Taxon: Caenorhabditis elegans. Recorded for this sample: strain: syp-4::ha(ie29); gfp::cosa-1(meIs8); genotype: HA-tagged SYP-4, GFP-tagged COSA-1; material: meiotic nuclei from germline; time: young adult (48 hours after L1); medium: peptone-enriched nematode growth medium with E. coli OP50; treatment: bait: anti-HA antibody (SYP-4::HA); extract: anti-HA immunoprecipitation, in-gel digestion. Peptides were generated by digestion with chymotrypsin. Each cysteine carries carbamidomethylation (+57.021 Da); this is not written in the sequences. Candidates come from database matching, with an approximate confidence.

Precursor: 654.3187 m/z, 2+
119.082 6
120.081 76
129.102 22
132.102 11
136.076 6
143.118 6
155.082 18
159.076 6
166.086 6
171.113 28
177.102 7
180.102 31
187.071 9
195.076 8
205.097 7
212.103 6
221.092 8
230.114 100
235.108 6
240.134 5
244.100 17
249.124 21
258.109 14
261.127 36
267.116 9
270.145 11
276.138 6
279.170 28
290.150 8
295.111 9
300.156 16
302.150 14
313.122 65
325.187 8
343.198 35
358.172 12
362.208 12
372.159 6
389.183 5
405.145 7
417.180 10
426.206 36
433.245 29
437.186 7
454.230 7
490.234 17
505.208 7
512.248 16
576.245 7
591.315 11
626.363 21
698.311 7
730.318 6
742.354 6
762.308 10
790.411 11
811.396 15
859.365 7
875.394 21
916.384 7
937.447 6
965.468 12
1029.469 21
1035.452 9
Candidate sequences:
  LGEAM[+15.9949]KNDPGFL (prob. 99%)
Mods: oxidation on M5 | Explained intensity: 35% | Bond coverage: 7 of 11 | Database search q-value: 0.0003 | Order taken from the database: L1-G2, K6-D8, P9-G10
Assignments: 120.081: imm(F), 132.102: y1, 143.118: a2, 171.113: b2, 258.109: int(GEA), 279.170: y2, 300.156: b3, 302.150: int(PGF), 358.172: int(KND), 405.145: int(GEAM[+15.9949]), 417.180: int(DPGF), 433.245: y4, 454.230: b5-64, 505.208: int(M[+15.9949]KND), 742.354: b7-18, 790.411: y7, 811.396: b8-64, 875.394: b8, 937.447: y8, 965.468: b10-64, 1029.469: b10